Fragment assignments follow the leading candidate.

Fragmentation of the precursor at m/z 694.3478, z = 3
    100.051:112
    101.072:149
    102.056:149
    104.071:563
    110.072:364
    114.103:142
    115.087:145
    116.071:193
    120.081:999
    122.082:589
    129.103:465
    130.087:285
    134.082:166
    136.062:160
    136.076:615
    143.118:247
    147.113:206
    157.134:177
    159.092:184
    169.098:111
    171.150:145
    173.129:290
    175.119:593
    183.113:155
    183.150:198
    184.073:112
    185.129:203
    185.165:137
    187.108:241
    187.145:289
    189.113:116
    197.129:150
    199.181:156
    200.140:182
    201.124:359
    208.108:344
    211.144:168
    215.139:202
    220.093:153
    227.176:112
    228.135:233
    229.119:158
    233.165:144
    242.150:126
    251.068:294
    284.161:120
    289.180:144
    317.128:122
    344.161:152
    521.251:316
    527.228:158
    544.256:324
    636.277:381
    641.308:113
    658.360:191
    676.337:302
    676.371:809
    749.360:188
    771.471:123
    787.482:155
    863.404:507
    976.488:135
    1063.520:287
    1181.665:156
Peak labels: [(136.076, "imm. Y"), (317.128, "b3"), (521.251, "y4"), (527.228, "b5-NH3"), (544.256, "b5"), (636.277, "y5"), (641.308, "b6"), (749.360, "y6"), (863.404, "y7"), (976.488, "y8"), (1063.520, "y9")]
Sequences that fit:
#1 C[Carbamidomethyl]GVNLPYTISLNIDC[Carbamidomethyl]SRV	0.99
Mods: carbamidomethylation on C1 and carbamidomethylation on C15
Formula: C88H145N25O29S2
Calculated mass: 2080.0081 Da
Precursor mass error: +6.4 ppm
Bonds covered: 9 of 17
Stretches of unproven order: C1-V3, N4-L5, Y7-I9, C15-V18

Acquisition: Palaeoproteomic analysis of the ground layer of canvas paintings from the Danish Golden Age, to identify the protein-based materials used. Samples from ten paintings were digested and measured by LC-MS/MS alongside laboratory blanks, and the data were also processed with a metabolomics workflow. Sample details: material: painting ground layer (canvas). The digest was prepared with trypsin. Which instrument and fragmentation? Q Exactive HF and HCD.